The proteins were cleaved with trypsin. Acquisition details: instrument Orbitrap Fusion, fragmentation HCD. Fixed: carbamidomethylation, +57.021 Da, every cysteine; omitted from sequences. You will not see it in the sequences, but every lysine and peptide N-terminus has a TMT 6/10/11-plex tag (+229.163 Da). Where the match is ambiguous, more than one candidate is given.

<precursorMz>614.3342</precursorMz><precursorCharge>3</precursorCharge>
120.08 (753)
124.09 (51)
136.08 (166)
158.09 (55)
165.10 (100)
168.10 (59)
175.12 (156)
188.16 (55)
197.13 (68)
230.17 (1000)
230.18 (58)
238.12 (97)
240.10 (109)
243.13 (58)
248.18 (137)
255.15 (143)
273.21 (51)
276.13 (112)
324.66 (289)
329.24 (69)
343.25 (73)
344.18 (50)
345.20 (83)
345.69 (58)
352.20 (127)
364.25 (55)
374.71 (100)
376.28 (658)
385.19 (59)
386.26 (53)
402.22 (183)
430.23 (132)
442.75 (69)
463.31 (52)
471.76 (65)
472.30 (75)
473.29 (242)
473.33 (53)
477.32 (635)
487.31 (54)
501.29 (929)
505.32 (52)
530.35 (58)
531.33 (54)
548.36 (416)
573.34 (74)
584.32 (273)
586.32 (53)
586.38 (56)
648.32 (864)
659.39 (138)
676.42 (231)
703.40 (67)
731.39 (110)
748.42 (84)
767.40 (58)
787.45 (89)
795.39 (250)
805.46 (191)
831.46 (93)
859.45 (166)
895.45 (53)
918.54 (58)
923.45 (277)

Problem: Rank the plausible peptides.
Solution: DGVM[Oxidation]FQIEQATK (prob. 0.99)

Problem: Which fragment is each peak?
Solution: imm. F at 120.08, cleaved tag at 230.17, int. IE at 243.13, int. FQ at 276.13, b1 at 345.20, y1 at 376.28, b2 at 402.22, a3 at 473.29, y2 at 477.32, b3 at 501.29, y3-H2O at 530.35, y3-NH3 at 531.33, y3 at 548.36, b4-CH4SO at 584.32, b4 at 648.32, y4-NH3 at 659.39, y4 at 676.42, b5-CH4SO at 731.39, a5 at 767.40, y5-H2O at 787.45, b5 at 795.39, y5 at 805.46, b6-CH4SO at 859.45, a6 at 895.45, y6 at 918.54, b6 at 923.45

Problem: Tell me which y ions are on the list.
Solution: y1, y2, y3, y4, y5 and y6.

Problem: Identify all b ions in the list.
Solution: b1, b2, b3, b4, b5 and b6.